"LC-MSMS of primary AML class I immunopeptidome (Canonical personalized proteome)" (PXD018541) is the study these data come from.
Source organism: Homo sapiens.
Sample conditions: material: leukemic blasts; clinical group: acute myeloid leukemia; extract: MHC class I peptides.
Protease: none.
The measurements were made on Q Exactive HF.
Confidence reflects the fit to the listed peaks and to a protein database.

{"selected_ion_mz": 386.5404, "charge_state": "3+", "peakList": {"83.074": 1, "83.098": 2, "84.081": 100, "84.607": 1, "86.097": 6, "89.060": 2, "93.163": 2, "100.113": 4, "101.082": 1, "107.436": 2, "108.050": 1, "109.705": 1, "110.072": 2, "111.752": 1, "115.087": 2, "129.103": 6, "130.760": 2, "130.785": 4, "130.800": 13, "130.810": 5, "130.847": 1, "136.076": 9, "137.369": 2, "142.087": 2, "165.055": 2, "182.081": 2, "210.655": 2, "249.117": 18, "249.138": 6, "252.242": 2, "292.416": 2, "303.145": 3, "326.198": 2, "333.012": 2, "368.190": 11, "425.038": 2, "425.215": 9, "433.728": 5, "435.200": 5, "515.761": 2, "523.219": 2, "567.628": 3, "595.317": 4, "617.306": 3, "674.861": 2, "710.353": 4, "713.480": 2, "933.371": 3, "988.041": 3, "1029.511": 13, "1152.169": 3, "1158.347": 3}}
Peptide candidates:
* KYRDAVSRY (prob. 0.99)
PTMs: none | Chemical formula: C51H80N16O15 | Calculated mass: 1156.5989 Da | Bonds covered: 6 of 8 | Precursor neutral mass: 1156.599 Da
Peaks accounted for: 84.08 [K-NH3 immonium]; 1029.51 [y8]; 136.08 [Y immonium]; 425.22 [y3]; 433.73 [y7++]; 595.32 [y5]; 710.35 [y6]; 617.31 [b5-NH3]; 182.08 [y1]